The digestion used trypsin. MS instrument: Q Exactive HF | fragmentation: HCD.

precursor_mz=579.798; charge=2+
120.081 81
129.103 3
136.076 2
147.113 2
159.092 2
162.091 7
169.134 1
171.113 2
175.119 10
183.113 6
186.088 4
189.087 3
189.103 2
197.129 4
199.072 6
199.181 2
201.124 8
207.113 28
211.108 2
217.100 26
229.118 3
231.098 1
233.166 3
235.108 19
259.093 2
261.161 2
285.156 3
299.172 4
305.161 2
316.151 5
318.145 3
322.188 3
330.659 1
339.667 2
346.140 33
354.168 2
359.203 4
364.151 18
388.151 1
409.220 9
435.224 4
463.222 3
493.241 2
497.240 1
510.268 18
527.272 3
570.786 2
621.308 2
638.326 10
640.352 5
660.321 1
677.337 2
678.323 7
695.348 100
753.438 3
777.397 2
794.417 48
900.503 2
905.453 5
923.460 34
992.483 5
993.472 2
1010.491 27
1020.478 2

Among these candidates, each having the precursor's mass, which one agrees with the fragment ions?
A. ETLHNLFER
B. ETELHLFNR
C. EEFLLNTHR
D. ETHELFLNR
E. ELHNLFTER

It's C: EEFLLNTHR. Totals of matched b and y ions: 2 for A, 2 for B, 6 for C, 2 for D and 1 for E.

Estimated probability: 0.99
Fragment matches: {"immonium F": 120.081, "y1": 175.119, "y5": 640.352, "y4": 527.272, "y6": 753.438, "y7": 900.503, "b2": 259.093, "b3-H2O": 388.151, "a2": 231.098}
Likely co-fragmented peptide: FSEVGQTSFR (2+, m/z 579.28): b2 235.108, y2 322.188, b3 364.151, y3 409.220, b4 463.222, y4 510.268, y5 638.326, y6 695.348, y7 794.417, y8 923.460, y9 1010.491